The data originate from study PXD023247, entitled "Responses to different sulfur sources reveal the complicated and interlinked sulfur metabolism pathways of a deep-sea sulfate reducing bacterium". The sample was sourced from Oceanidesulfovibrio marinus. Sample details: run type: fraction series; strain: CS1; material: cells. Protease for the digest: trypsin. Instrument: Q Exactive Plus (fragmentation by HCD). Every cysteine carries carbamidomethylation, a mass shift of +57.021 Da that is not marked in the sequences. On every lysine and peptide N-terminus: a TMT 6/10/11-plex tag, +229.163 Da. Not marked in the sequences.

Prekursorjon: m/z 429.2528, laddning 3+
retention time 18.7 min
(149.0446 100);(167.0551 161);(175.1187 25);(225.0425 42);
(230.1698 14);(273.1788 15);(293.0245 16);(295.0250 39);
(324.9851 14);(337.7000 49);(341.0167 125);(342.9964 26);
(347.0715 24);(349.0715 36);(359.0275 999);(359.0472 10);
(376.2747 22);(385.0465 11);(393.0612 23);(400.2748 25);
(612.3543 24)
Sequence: GIPDETLRR, probable
Mods: only the fixed ones; Cleavages seen: 4 of 8; Taxon: Oceanidesulfovibrio marinus; Measured neutral mass: 1284.737 Da; Order not fixed by the main ion series: G1-I2, P3-D4, T6-R8
Fragment ions:
* 175.1187 = y1
* 273.1788 = y4++
* 337.7000 = y5++
* 400.2748 = b2
* 612.3543 = b4
* 230.1698 = cleaved tag